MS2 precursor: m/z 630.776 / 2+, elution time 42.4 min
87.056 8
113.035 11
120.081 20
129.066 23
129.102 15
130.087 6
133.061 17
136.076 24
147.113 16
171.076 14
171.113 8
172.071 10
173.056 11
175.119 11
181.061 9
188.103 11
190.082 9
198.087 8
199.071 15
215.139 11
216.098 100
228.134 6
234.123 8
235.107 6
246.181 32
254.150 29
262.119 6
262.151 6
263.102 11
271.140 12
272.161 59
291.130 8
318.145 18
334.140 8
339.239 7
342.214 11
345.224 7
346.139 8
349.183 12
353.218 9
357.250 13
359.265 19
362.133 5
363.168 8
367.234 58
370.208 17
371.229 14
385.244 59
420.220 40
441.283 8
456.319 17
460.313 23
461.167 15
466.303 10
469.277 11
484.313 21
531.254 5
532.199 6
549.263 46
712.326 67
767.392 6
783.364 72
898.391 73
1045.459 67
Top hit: TNFDAYEASSR [very strong, 99%]
Modified residues: none
Chemical formula: C53H77N15O21
Calculated mass: 1259.5418 Da
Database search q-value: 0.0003
Protein match: Pectate lyase/Amb allergen (PBR_2104, D8DY66)
Location: 514-524
Precursor neutral mass: 1259.537 Da
Fragment annotation:
- N immonium, 87.056
- F immonium, 120.081
- Y immonium, 136.076
- y1+, 175.119
- a2+, 188.103
- b2-H2O+, 198.087
- b2-NH3+, 199.071
- b2+, 216.098
- int(NF-CO), 234.123
- int(AY), 235.107
- int(NF), 262.119
- y2+, 262.151
- int(FD), 263.102
- int(FDA), 334.140
- b3-NH3+, 346.139
- y3+, 349.183
- b3+, 363.168
- y4+, 420.220
- b4-NH3+, 461.167
- y5-H2O+, 531.254
- b5-NH3+, 532.199
- y5+, 549.263
- y6+, 712.326
- y7+, 783.364
- y8+, 898.391
- y9+, 1045.459

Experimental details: Source species: Segatella baroniae B14. Experimental condition: strain: B14; material: cells; medium: M2-B. The digesting enzyme was trypsin. Recorded with HCD fragmentation (instrument: Q Exactive HF).